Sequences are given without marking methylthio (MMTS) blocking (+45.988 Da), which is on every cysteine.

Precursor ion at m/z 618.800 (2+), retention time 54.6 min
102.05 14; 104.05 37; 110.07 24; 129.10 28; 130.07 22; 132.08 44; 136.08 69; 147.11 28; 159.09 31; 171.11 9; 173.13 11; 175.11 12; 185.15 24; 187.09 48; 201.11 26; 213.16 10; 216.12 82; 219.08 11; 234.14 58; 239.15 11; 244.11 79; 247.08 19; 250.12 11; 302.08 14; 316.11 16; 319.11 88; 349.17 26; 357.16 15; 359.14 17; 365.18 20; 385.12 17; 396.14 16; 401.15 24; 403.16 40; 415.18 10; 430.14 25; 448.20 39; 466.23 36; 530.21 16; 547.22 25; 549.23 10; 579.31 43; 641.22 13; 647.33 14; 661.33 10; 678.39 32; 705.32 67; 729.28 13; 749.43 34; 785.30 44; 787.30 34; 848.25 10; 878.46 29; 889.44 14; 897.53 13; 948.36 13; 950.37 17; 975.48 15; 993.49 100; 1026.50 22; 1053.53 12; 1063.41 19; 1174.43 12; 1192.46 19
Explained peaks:
m/z 234.14: y2
m/z 365.18: y3
m/z 466.23: y4
m/z 579.31: y5
m/z 678.39: y6
m/z 749.43: y7
m/z 878.46: y8
m/z 993.49: y9
m/z 359.14: b3
m/z 975.48: y9-H2O
m/z 216.12: a2
m/z 316.11: internal DEA
m/z 415.18: internal DEAV
m/z 104.05: M immonium
Likeliest peptide: GWDEAVLTMSK (99%)
Modifications: none
Calculated monoisotopic mass: 1235.5856 Da
Backbone bonds with an ion: 8 of 10
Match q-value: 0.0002
Protein match: peptidylprolyl isomerase (FKBP3, A0AAD8CXZ1)

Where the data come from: The sample was taken from Acipenser baerii. Egg proteins extracted in urea/CHAPS lysis buffer; FASP digestion with TCEP/MMTS and trypsin; Evosep One 88 min gradient on C18 AQ column; Orbitrap Exploris 480 data-dependent acquisition, top 40, HCD NCE 30%. Protease for the digest: trypsin. Tandem mass spectra were obtained on Orbitrap Exploris 480.